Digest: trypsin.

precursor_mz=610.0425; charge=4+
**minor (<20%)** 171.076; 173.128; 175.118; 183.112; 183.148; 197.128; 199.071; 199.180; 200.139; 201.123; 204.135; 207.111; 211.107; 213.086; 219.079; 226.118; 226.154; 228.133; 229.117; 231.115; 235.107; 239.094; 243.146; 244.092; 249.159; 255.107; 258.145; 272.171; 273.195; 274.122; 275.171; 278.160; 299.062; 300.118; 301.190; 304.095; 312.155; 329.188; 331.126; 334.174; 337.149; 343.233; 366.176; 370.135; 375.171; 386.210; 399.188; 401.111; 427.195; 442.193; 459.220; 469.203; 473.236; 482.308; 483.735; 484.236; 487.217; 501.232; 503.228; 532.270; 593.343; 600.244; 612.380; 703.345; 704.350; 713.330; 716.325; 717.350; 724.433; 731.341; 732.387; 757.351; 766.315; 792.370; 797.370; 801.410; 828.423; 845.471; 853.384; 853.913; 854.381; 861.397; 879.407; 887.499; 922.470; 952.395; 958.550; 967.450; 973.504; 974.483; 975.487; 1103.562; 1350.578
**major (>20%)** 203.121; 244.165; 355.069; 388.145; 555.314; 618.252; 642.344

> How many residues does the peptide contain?
It contains 21 residues.

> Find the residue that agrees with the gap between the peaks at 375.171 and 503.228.
It works out to 128.057, which fits glutamine (Q) (residue mass 128.059).

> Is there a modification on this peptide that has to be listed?
Yes. To report: carbamidomethylation on C9.

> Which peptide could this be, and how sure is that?
MVGSQDILC[+57.0215]SENKFWSPDVPK
Est. probability: 0.99

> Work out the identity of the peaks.
244.165 y2, 343.233 y3, 555.314 y5, 278.160 y5^2, 642.344 y6, 828.423 y7, 975.487 y8, 717.350 y12^2, 797.370 y13^2, 853.913 y14^2, 231.115 b2, 375.171 b4, 503.228 b5, 618.252 b6, 731.341 b7, 226.154 y2-H2O, 600.244 b6-H2O, 713.330 b7-H2O, 203.121 a2, 703.345 a7, 300.118 internal SPD, 312.155 internal PDV, 331.126 internal SQD, 388.145 internal GSQD, 399.188 internal SPDV, 459.220 internal SENK

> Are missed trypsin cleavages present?
1; cleavage was missed after K13.

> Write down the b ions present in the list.
b2, b4, b5, b6 and b7.